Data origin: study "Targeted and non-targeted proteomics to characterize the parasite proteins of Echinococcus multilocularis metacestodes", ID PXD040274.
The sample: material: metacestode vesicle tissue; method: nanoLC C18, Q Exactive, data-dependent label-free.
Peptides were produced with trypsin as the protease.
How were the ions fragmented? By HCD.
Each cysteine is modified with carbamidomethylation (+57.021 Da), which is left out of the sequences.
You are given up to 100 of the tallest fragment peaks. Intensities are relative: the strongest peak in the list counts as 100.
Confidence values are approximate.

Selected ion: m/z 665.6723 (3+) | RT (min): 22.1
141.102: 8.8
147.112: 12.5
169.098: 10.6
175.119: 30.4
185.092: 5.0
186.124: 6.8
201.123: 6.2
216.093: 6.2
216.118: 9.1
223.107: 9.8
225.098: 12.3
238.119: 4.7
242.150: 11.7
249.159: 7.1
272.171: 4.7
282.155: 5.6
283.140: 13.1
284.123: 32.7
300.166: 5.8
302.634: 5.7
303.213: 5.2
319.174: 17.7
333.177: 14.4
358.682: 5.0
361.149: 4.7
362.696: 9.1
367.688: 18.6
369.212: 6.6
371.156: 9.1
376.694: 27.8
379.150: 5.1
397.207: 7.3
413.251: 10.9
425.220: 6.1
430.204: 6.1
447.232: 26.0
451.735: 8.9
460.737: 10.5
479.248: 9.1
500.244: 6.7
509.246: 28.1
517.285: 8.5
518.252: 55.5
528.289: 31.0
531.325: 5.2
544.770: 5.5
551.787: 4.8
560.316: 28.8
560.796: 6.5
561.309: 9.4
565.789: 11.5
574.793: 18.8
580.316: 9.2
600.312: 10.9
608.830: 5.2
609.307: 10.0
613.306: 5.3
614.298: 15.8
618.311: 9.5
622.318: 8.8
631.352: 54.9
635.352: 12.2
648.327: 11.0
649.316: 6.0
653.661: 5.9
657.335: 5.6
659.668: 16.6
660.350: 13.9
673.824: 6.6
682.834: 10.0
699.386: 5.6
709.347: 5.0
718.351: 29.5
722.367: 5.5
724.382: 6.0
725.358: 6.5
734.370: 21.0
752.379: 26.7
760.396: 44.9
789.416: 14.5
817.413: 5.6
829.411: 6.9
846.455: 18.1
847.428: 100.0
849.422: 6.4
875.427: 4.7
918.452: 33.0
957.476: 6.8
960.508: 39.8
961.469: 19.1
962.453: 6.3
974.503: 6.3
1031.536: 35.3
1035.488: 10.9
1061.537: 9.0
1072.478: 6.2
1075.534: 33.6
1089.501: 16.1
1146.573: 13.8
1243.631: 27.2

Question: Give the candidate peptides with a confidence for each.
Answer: KRQDHSPADLSEALQSGR (confident)

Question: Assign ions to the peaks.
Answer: y1 = 175.12, y3 = 319.17, y4 = 447.23, y5 = 560.32, y6 = 631.35, y7 = 760.40, y8 = 847.43, y9 = 960.51, y10 = 1075.53, y11 = 1146.57, y12 = 1243.63, y12^2 = 622.32, y14^2 = 734.37, b4 = 528.29, b5^2 = 333.18, b6 = 752.38, b6^2 = 376.69, b7^2 = 425.22, b8^2 = 460.74, b9 = 1035.49, b9^2 = 518.25, b10^2 = 574.79, b11^2 = 618.31, b12^2 = 682.83, b13^2 = 718.35, y4-NH3 = 430.20, y8-H2O = 829.41, y12-H2O^2 = 613.31, y14-H2O^2 = 725.36, b5-NH3 = 648.33, b6-H2O^2 = 367.69, b8-H2O^2 = 451.74, b9-H2O^2 = 509.25, b10-H2O^2 = 565.79, b11-H2O^2 = 609.31, b12-H2O^2 = 673.82, b13-H2O^2 = 709.35, a6 = 724.38, parent-H2O^3 = 659.67, internal PA-CO = 141.10, internal PA = 169.10, internal SP = 185.09, internal LS = 201.12, internal HS = 225.10, internal LQ = 242.15, internal PAD = 284.12, internal SPAD = 371.16, internal PADL = 397.21
Likely co-fragmented peptide: NGKLEEEAATLR, charge 2, m/z 665.85; its peaks: b3 = 300.17, b4 = 413.25, y5 = 531.33, y8 = 918.45, y9 = 1031.54